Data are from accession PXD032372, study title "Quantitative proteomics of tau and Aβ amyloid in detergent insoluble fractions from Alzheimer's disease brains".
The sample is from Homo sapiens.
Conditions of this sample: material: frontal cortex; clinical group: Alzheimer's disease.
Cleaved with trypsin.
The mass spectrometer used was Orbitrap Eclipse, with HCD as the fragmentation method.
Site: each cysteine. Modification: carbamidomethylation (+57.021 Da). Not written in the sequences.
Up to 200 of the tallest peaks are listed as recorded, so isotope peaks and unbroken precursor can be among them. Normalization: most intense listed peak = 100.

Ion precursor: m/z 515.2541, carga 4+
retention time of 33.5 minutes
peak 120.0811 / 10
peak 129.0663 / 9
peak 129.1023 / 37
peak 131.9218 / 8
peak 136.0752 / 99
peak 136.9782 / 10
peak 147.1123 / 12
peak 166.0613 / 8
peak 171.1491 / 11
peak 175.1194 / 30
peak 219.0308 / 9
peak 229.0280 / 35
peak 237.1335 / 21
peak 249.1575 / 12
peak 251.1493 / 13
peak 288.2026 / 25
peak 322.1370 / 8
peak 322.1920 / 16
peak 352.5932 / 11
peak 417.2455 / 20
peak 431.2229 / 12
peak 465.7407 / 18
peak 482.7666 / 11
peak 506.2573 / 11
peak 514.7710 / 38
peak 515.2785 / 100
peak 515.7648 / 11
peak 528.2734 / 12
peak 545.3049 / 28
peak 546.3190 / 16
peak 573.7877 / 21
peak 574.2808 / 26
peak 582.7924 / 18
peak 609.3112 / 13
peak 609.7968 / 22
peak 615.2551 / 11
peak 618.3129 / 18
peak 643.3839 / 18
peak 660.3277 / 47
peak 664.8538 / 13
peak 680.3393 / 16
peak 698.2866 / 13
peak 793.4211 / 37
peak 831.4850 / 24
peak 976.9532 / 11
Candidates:
1) QKQASHAQLGDAYDQEIR [high, 90%]
Formula: C86H136N28O31; Error: -2.6 ppm; Explained intensity: 43%; Cleavages seen: 8 of 17; Protein: Neurofilament medium polypeptide (NEFM, P07197); Taxon: Homo sapiens; Order not fixed by the main ion series: Q1-H6, A7-D11
Fragment ions: 136.0752 immonium Y; 660.3277 y5; 175.1194 y1; 545.3049 y4; 574.2808 b11-NH3^2; 288.2026 y2; 609.7968 b12-NH3^2; 573.7877 b11-H2O^2; 417.2455 y3; 618.3129 b12^2; 582.7924 b11^2; 680.3393 b6; 609.3112 b12-H2O^2; 528.2734 y4-NH3; 431.2229 b8-H2O^2; 120.0811 b2-H2O^2